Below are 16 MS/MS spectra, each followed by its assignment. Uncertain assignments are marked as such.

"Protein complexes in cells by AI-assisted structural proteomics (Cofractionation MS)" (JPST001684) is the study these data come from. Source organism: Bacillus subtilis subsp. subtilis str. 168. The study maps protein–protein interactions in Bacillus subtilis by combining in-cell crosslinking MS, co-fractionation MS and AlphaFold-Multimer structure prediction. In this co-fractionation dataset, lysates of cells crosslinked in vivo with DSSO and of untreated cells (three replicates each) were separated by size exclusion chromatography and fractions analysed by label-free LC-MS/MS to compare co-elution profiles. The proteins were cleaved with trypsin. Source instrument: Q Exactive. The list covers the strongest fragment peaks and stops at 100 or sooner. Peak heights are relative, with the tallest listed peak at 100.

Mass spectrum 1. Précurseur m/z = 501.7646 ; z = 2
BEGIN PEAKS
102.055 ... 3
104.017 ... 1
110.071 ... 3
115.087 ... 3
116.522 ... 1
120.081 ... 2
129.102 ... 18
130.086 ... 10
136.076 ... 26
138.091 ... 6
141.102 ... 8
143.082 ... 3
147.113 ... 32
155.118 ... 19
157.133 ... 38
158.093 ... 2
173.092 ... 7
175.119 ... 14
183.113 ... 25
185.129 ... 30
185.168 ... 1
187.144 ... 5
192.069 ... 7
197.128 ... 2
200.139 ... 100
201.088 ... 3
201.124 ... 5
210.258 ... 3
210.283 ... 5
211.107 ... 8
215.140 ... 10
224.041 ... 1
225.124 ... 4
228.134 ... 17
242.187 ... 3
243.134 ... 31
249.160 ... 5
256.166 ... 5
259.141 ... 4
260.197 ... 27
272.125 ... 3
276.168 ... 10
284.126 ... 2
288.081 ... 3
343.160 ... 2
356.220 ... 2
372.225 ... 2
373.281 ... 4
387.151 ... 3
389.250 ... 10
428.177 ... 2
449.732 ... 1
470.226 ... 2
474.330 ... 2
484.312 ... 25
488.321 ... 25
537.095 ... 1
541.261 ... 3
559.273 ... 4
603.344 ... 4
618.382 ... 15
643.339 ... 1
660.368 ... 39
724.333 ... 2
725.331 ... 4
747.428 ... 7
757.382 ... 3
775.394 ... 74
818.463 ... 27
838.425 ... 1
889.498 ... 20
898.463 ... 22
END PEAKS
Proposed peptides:
- NLDGDVITR, very high
Interpreted peaks: 158.09 (y1-NH3), 175.12 (y1), 200.14 (a2), 211.11 (b2-NH3), 228.13 (b2), 259.14 (y2-NH3), 272.13 (internal-GDV), 276.17 (y2), 288.08 (internal-DGD), 343.16 (b3), 372.23 (y3-NH3), 387.15 (internal-DGDV), 389.25 (y3), 488.32 (y4), 603.34 (y5), 643.34 (y6-NH3), 660.37 (y6), 757.38 (y7-H2O), 775.39 (y7)

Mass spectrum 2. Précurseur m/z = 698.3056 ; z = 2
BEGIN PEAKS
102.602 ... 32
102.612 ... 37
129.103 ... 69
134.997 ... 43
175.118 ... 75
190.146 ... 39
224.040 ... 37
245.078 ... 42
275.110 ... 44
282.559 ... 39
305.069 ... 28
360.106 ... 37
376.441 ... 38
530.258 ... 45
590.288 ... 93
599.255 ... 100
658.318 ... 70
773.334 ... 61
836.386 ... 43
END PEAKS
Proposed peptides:
- EDVDTM(+15.99)VEAGASR, high
Interpreted peaks: 175.12 (y1), 245.08 (b2), 590.29 (y6), 836.39 (y8)

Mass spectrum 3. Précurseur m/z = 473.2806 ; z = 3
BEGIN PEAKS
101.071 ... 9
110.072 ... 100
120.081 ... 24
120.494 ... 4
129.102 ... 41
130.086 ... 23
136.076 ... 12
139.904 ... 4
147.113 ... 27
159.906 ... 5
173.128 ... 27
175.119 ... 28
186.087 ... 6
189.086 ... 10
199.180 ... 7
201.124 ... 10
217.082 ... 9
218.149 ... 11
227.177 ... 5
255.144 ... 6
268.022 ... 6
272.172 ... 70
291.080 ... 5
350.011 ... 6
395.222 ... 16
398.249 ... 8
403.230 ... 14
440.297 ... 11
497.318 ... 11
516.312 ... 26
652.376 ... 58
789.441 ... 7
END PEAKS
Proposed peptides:
- RLGLPDHIIGQAK, very high
Interpreted peaks: 101.07 (Imm-Q), 110.07 (Imm-H), 129.10 (y1-H2O), 130.09 (y1-NH3), 147.11 (y1), 186.09 (internal-GQ), 199.18 (internal-II-CO), 201.12 (y2-NH3), 218.15 (y2), 227.18 (internal-II), 395.22 (b7 2+), 403.23 (y4), 440.30 (b4), 516.31 (y5), 652.38 (b6), 789.44 (b7)

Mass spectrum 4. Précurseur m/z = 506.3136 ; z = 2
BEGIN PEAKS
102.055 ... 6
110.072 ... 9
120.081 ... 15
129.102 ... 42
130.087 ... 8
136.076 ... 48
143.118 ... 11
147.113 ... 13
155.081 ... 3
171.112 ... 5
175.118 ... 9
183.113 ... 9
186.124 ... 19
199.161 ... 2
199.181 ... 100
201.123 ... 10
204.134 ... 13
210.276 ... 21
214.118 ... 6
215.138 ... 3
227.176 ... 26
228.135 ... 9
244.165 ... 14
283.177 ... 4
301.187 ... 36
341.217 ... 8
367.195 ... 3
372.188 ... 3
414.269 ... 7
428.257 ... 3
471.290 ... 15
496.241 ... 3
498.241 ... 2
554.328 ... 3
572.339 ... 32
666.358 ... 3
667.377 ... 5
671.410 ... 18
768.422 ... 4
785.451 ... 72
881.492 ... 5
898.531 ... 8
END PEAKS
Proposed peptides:
- LLNVTGIGPK, very high
Interpreted peaks: 129.10 (y1-H2O), 130.09 (y1-NH3), 143.12 (internal-GI-CO), 147.11 (y1), 155.08 (internal-GP), 171.11 (internal-GI), 183.11 (internal-VT-H2O), 186.12 (internal-NV-CO), 199.18 (a2), 201.12 (internal-VT), 214.12 (internal-NV), 227.18 (b2), 228.14 (internal-LN), 244.17 (y2), 283.18 (y3-H2O), 301.19 (y3), 341.22 (b3), 372.19 (internal-NVTG), 414.27 (y4), 471.29 (y5), 554.33 (y6-H2O), 572.34 (y6), 671.41 (y7), 768.42 (y8-NH3), 785.45 (y8), 898.53 (y9)

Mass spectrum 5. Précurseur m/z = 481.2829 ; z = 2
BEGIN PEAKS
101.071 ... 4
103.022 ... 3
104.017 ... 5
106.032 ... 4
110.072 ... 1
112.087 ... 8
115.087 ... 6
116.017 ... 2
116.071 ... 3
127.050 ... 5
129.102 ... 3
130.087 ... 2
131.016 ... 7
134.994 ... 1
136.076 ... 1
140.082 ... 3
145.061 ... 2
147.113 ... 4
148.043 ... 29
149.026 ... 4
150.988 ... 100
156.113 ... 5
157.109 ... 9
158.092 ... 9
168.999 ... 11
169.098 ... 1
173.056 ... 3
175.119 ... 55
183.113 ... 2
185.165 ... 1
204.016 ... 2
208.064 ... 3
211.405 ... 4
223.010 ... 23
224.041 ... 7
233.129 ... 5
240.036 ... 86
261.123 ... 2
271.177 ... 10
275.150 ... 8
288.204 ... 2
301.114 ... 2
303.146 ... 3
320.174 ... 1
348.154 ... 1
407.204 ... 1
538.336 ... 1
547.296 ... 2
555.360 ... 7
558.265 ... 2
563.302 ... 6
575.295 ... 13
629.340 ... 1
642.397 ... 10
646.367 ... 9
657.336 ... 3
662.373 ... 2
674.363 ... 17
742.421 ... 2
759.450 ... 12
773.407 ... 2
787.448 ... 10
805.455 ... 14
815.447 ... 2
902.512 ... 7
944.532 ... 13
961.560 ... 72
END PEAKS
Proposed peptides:
- RYSPAVLR, very high
Interpreted peaks: 112.09 (Imm-R-NH3), 136.08 (Imm-Y), 157.11 (y1-H2O), 158.09 (y1-NH3), 175.12 (y1), 271.18 (y2-NH3), 288.20 (y2), 303.15 (b2-NH3), 320.17 (b2), 348.15 (internal-YSP), 407.20 (b3), 538.34 (y5-NH3), 547.30 (a5), 555.36 (y5), 558.27 (b5-NH3), 575.30 (b5), 642.40 (y6), 646.37 (a6), 657.34 (b6-NH3), 674.36 (b6), 759.45 (a7), 787.45 (b7), 805.46 (y7), 961.56 (p)

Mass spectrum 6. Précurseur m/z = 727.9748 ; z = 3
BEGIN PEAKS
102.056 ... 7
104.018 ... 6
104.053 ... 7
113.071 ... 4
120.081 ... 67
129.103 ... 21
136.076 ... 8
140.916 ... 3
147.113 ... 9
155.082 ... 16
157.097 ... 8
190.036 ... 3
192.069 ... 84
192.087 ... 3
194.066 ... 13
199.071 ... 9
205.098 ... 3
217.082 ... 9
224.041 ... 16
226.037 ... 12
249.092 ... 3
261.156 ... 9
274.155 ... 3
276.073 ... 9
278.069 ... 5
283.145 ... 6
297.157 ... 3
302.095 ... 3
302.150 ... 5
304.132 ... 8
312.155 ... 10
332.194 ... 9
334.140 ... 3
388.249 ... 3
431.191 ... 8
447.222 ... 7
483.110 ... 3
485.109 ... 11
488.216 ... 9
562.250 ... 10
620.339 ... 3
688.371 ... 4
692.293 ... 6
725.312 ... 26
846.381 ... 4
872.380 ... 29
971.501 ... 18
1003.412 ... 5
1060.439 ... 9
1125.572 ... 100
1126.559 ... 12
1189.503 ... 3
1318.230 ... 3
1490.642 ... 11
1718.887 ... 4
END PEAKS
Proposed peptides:
- GVM(+15.99)TSEAPGFEGMFYDDANK, very high
Interpreted peaks: 102.06 (Imm-E), 104.05 (Imm-M), 120.08 (Imm-F), 129.10 (a2), 136.08 (Imm-Y), 147.11 (y1), 157.10 (b2), 261.16 (y2), 302.15 (internal-PGF), 304.13 (b3), 332.19 (y3), 334.14 (internal-GFE), 431.19 (internal-PGFE), 447.22 (y4), 488.22 (internal-PGFEG), 562.25 (y5), 692.29 (b7), 725.31 (y6), 872.38 (y7), 1003.41 (y8), 1060.44 (y9), 1490.64 (y13)

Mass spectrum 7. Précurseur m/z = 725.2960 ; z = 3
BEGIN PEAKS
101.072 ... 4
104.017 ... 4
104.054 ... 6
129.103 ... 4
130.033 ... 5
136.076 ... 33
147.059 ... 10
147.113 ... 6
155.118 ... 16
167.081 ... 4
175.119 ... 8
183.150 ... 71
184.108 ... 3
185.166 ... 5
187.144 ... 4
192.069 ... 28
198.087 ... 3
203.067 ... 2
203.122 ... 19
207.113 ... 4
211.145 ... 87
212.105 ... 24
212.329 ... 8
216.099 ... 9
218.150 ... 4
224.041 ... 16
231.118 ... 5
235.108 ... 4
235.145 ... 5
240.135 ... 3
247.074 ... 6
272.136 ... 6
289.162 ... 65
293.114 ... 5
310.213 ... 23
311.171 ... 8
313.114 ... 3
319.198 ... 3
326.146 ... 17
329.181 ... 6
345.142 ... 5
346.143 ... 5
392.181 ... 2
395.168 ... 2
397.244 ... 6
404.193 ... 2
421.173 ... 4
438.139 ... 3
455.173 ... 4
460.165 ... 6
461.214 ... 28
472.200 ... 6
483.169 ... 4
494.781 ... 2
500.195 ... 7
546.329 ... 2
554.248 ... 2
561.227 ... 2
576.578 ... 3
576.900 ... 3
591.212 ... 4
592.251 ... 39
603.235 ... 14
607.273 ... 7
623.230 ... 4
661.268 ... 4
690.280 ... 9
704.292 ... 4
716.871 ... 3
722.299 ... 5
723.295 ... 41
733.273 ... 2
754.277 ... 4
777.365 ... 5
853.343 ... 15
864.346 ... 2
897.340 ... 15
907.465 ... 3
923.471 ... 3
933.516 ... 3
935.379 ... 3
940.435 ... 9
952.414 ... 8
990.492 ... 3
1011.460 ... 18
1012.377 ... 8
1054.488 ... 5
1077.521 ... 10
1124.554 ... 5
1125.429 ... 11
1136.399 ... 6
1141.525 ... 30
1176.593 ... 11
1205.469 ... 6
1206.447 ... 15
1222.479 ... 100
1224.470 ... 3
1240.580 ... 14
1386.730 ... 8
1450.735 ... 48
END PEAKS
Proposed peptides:
- VMDSQEYVPNNC[+71.0371]MMGDNR, high
Interpreted peaks: 101.07 (Imm-Q), 104.05 (Imm-M), 136.08 (Imm-Y), 175.12 (y1), 203.12 (a2), 231.12 (b2), 272.14 (y2-NH3), 289.16 (y2), 311.17 (internal-VPN), 326.15 (internal-PNN), 345.14 (internal-SQE), 346.14 (b3), 392.18 (internal-EYV), 404.19 (y3), 421.17 (internal-QEY), 461.21 (y4), 500.20 (internal-PNNC[+71.0371]), 561.23 (b5), 592.25 (y5), 603.24 (y10-NH3 2+), 690.28 (b6), 723.30 (y6), 853.34 (b7), 897.34 (y7), 935.38 (b8-NH3), 952.41 (b8), 1125.43 (y9), 1205.47 (y10-NH3), 1222.48 (y10)

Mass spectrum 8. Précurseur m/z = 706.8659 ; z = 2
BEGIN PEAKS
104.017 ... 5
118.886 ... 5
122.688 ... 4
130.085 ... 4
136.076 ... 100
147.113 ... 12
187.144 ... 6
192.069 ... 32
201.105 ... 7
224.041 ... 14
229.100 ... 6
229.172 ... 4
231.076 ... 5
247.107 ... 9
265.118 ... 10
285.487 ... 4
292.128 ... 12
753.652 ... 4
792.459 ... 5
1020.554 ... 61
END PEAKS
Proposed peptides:
- AGYTPMIQQYLK, high
Interpreted peaks: 130.09 (y1-NH3), 136.08 (Imm-Y), 147.11 (y1), 201.11 (internal-PM-CO), 229.10 (internal-PM), 247.11 (internal-YT-H2O), 265.12 (internal-YT), 292.13 (b3), 792.46 (y6), 1020.55 (y8)

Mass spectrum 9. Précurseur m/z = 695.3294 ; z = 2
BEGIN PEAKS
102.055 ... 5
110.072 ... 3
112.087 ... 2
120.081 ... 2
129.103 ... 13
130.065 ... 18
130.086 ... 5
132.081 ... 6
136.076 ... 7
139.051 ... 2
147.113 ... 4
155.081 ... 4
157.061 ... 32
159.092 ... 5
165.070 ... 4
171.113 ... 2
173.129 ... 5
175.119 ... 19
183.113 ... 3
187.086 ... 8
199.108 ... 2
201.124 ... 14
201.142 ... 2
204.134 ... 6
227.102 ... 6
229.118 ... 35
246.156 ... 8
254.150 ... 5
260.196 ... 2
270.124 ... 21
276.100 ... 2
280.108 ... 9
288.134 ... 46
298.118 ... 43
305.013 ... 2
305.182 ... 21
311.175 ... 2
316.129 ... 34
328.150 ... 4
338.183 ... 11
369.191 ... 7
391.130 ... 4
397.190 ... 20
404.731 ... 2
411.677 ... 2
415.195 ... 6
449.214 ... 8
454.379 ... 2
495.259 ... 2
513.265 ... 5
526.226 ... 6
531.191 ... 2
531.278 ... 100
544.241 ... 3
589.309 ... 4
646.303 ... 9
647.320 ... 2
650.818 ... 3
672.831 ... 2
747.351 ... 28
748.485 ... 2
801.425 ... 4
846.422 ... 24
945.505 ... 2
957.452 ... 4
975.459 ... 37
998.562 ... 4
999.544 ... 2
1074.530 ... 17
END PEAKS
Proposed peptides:
- EWVEVTDPETGK, very high
Interpreted peaks: 102.06 (a1), 129.10 (y1-H2O), 130.09 (y1-NH3), 147.11 (y1), 159.09 (Imm-W), 173.13 (internal-VT-CO), 183.11 (internal-VT-H2O), 199.11 (internal-PE-CO), 201.12 (internal-VT), 204.13 (y2), 227.10 (internal-PE), 229.12 (internal-VE), 288.13 (a2), 298.12 (b2-H2O), 305.18 (y3), 316.13 (b2), 328.15 (internal-PET), 397.19 (b3-H2O), 415.20 (b3), 513.27 (y5-H2O), 526.23 (b4-H2O), 531.28 (y5), 544.24 (b4), 646.30 (y6), 747.35 (y7), 846.42 (y8), 957.45 (y9-H2O), 975.46 (y9), 1074.53 (y10)

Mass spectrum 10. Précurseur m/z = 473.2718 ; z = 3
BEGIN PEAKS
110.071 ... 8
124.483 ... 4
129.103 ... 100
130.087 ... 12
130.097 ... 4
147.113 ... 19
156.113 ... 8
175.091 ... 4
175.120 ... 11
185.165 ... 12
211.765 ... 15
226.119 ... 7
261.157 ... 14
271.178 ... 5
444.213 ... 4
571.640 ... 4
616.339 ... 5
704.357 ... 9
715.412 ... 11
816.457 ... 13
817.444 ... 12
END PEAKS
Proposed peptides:
- KKQC[+71.0371]VAMLLAGGK, high
Interpreted peaks: 129.10 (b2 2+), 130.09 (y1-NH3), 147.11 (y1), 261.16 (y3)

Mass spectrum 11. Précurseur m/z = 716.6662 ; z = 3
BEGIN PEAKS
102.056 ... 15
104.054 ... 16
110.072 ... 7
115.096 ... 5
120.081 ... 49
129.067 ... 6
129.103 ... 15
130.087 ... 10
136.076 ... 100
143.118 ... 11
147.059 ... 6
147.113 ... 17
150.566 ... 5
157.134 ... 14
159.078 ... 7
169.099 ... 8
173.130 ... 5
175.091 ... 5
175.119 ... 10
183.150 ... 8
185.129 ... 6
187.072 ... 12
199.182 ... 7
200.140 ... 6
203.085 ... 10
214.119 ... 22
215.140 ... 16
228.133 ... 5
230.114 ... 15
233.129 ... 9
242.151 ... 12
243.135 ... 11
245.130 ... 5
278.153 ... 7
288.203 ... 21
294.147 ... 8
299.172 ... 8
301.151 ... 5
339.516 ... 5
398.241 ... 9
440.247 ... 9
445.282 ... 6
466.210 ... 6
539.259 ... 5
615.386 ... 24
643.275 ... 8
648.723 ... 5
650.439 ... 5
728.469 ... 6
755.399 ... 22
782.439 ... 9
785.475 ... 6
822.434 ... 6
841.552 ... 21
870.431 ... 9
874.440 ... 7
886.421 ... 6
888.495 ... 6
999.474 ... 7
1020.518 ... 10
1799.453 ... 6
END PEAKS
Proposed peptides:
- GGVYSEGPM(+15.99)AALEMSLNFMK, moderate
- GGVYSEGPMAALEM(+15.99)SLNFMK, very low
The doubt is over which residue is modified.
Interpreted peaks, assuming the first: 102.06 (Imm-E), 104.05 (Imm-M), 120.08 (Imm-F), 129.10 (y1-H2O), 130.09 (y1-NH3), 136.08 (Imm-Y), 147.11 (y1), 214.12 (b3), 278.15 (y2), 539.26 (y4), 870.43 (y7), 886.42 (y16 2+), 999.47 (y8)

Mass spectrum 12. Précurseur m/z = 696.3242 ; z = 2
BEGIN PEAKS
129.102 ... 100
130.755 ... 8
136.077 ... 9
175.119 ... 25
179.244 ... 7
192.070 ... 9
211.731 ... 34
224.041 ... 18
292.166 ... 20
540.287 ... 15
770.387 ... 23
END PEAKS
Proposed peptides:
- KAPYFYDNAM(+15.99)R, low
Interpreted peaks: 136.08 (Imm-Y), 175.12 (y1), 770.39 (b6)

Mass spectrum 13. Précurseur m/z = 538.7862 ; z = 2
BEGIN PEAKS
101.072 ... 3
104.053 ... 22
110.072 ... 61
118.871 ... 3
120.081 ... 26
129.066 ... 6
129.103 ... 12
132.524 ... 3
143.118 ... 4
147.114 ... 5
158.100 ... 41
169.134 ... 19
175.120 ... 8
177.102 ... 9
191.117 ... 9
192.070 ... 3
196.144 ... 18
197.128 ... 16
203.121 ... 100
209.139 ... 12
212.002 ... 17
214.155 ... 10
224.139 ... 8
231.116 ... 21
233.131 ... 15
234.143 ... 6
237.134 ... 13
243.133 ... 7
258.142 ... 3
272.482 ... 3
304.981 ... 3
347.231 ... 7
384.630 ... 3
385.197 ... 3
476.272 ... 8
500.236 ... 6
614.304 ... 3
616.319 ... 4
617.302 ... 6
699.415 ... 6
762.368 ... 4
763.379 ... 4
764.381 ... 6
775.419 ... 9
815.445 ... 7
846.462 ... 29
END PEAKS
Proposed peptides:
- MVAGLEEISK, very high
Interpreted peaks: 104.05 (Imm-M), 129.10 (y1-H2O), 147.11 (y1), 203.12 (a2), 231.12 (b2), 234.14 (y2), 347.23 (y3), 476.27 (y4), 775.42 (y7), 846.46 (y8)

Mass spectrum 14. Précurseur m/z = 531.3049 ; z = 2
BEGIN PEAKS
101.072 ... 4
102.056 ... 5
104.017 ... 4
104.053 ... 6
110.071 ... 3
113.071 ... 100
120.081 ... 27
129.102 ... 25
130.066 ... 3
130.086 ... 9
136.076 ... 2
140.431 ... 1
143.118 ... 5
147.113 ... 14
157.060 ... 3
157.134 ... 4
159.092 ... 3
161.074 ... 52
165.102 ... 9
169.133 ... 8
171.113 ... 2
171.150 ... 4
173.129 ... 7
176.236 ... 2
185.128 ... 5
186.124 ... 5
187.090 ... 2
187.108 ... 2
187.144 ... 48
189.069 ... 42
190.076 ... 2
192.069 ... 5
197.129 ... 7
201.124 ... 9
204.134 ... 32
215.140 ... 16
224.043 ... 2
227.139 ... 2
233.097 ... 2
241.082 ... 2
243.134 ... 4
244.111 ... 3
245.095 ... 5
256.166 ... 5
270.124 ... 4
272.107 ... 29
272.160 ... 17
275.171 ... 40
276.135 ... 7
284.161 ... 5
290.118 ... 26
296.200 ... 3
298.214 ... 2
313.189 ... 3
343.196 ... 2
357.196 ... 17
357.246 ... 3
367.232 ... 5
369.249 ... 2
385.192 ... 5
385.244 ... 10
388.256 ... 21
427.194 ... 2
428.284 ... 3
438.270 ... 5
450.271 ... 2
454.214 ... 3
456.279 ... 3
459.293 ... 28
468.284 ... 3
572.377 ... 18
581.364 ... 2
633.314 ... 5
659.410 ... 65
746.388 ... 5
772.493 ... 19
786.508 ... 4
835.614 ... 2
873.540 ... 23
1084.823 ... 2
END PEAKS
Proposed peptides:
- GMTLSIALAGK, very high
Interpreted peaks: 104.05 (Imm-M), 129.10 (y1-H2O), 130.09 (y1-NH3), 147.11 (y1), 157.13 (internal-IA-CO), 161.07 (a2), 173.13 (internal-LS-CO), 185.13 (internal-IA), 186.12 (y2-H2O), 187.11 (y2-NH3), 187.14 (internal-TL-CO), 189.07 (b2), 197.13 (internal-TL-H2O), 201.12 (internal-LS), 204.13 (y2), 215.14 (internal-TL), 233.10 (internal-MT), 256.17 (internal-ALA), 272.11 (b3-H2O), 272.16 (internal-SIA), 275.17 (y3), 290.12 (b3), 298.21 (internal-IAL), 313.19 (internal-ALAG), 369.25 (internal-IALA), 385.19 (b4-H2O), 385.24 (internal-LSIA), 388.26 (y4), 459.29 (y5), 572.38 (y6), 659.41 (y7), 772.49 (y8), 873.54 (y9)

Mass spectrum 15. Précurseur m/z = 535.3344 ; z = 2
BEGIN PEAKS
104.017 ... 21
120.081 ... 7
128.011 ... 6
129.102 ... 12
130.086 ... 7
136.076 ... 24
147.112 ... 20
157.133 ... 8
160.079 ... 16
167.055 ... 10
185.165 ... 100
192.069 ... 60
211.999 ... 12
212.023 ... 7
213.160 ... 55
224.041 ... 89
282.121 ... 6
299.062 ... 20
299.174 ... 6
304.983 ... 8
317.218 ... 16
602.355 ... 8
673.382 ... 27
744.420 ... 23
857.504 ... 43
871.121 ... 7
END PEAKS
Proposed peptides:
- LVLLNEAGIK, high
Interpreted peaks: 129.10 (y1-H2O), 130.09 (y1-NH3), 147.11 (y1), 185.17 (a2), 213.16 (b2), 317.22 (y3), 744.42 (y7), 857.50 (y8)

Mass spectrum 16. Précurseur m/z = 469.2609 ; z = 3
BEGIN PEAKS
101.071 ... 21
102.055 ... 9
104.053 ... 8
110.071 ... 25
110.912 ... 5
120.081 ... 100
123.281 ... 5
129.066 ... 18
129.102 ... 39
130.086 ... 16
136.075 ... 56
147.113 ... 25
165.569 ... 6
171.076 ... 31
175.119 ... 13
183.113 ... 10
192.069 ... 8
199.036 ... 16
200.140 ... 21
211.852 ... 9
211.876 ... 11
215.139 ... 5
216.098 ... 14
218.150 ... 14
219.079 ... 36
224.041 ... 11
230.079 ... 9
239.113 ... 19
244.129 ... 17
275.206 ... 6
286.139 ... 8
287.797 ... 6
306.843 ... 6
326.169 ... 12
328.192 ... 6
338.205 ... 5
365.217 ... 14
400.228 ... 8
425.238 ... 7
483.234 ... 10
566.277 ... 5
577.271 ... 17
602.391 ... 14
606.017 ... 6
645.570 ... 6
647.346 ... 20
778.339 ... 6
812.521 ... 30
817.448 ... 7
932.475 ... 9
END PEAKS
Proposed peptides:
- AGSSQYPIDVLKK, very high
Interpreted peaks: 101.07 (a2), 129.07 (b2), 129.10 (y1-H2O), 130.09 (y1-NH3), 136.08 (Imm-Y), 147.11 (y1), 216.10 (b3), 275.21 (y2), 326.17 (internal-PID), 425.24 (internal-PIDV), 602.39 (y5), 812.52 (y7)